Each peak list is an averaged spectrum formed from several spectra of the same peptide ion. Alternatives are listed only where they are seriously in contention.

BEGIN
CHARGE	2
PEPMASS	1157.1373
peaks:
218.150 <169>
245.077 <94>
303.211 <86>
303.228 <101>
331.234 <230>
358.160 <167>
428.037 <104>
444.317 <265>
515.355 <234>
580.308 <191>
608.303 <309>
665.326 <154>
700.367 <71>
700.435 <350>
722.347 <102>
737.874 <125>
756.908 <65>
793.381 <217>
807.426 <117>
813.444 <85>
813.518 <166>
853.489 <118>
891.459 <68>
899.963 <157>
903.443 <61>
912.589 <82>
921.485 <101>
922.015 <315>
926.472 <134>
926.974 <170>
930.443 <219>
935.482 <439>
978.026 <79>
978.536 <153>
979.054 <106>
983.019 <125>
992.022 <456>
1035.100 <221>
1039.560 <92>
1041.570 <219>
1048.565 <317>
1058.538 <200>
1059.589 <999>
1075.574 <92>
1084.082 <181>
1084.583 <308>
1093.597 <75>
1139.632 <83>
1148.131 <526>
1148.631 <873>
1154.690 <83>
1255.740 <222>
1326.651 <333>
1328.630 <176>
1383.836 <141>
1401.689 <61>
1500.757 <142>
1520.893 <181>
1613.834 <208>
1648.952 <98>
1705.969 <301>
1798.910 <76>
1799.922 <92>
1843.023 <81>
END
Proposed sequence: EDLLHGGAHKTNQVLGQALLAK (prob. 98%)
Elemental formula: C101H169N31O31
Explained intensity: 76%
Backbone bonds with an ion: 18 of 21
Species: Escherichia coli
Residues the ladder does not order: E1-D2, N12-Q13, G16-Q17
Peak identities: 218.15 = y2, 245.08 = b2, 331.23 = y3, 358.16 = b3, 444.32 = y4, 515.36 = y5, 580.31 = a5, 608.30 = b5, 665.33 = b6, 700.44 = y7, 722.35 = b7, 793.38 = b8, 807.43 = b15 2+, 813.52 = y8, 853.49 = y17 2+, 891.46 = b17-NH3 2+, 899.96 = b17 2+, 912.59 = y9, 922.02 = y18 2+, 926.47 = b18-H2O 2+, 926.97 = b18-NH3 2+, 930.44 = b9, 935.48 = b18 2+, 983.02 = b19-H2O 2+, 992.02 = b19 2+, 1035.10 = y20 2+, 1039.56 = b20-H2O 2+, 1048.57 = b20 2+, 1058.54 = b10, 1075.57 = b21-NH3 2+, 1084.08 = b21 2+, 1084.58 = b21 2+ isotope, 1148.13 = parent-H2O 2+, 1148.63 = parent-NH3 2+, 1154.69 = y11, 1255.74 = y12, 1383.84 = y13, 1401.69 = b13, 1500.76 = b14, 1520.89 = y14, 1613.83 = b15, 1648.95 = y16, 1705.97 = y17, 1798.91 = b17, 1799.92 = b17 isotope, 1843.02 = y18

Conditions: Organism: Escherichia coli. Precursor fragmentation: HCD.